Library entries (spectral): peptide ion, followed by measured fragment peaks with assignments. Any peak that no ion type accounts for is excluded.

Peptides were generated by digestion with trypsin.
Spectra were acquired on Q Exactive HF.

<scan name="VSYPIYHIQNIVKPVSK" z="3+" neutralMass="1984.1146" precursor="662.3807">
<Mz>136.075 129.102 430.265 818.480 147.112 234.144 713.412 187.107 159.112 130.086 110.071 558.362 511.264 545.989 631.891 624.345 657.430 332.159 1125.680 414.212 900.008</Mz>
<I>100 44 43 28 22 17 14 14 13 12 12 11 10 9 8 8 7 6 6 5 5</I>
<ann>"imm Y" "y1-H2O" "y4" "y14++" "y1" "y2" "y12++" "b2" "a2" "y1-NH3" "imm H" "y5" "internal PIYH" "y14+++" "y11++" "internal PIYHI" "y6" "b3-H2O" "y10" "internal IYH" "y15++"</ann>
</scan>
Est. probability: 99%

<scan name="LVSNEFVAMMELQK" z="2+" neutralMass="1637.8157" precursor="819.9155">
<Mz>129.102 185.164 850.405 213.159 120.081 331.123 949.477 258.144 388.254 147.113 275.169 1096.548 1426.679 779.370 517.295 101.071 648.334 130.086 104.053</Mz>
<I>100 94 70 45 37 36 32 26 24 23 22 21 21 20 17 16 15 14 11</I>
<ann>"y1-H2O" "a2" "y7" "b2" "imm F" "internal SNE" "y8" "y2-NH3" "y3" "y1" "y2" "y9" "y12" "y6" "y4" "imm Q" "y5" "y1-NH3" "imm M"</ann>
</scan>
Est. probability: 99%

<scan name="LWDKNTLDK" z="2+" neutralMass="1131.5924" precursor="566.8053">
<Mz>833.434 129.102 272.175 147.112 159.091 510.259 130.086 262.139 718.408 1019.513 590.313 300.170 501.744 758.382 476.267 572.298 244.127 815.421 415.195 375.218 816.404</Mz>
<I>100 67 53 43 37 34 33 32 30 28 26 21 18 17 12 11 11 8 8 8 7</I>
<ann>"y7" "y1-H2O" "a2" "y1" "imm W" "y8++" "y1-NH3" "y2" "y6" "y8" "y5" "b2" "y8-NH3++" "b6" "y4" "y5-H2O" "y2-H2O" "y7-H2O" "b3" "y3" "y7-NH3"</ann>
</scan>
Est. probability: 99%